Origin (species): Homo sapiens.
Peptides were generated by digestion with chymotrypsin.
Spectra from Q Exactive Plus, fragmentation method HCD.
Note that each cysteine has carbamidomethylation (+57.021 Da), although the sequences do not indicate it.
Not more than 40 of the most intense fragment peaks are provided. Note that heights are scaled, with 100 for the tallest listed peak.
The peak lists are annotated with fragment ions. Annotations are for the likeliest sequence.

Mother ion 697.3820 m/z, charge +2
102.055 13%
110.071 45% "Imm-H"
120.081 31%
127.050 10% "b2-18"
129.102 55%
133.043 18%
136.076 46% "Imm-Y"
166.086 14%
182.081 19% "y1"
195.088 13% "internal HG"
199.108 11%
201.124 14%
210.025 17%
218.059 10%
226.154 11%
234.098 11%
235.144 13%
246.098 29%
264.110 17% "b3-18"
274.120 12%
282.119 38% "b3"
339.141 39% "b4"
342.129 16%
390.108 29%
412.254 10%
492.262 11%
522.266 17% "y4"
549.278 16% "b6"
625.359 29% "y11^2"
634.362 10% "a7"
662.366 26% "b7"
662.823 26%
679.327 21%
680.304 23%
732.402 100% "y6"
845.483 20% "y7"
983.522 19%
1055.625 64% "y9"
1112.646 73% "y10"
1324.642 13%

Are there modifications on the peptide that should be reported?
No modifications to list.

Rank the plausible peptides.
GSHGPLLPLPSRY [99%]

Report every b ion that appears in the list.
b3, b4, b6 and b7.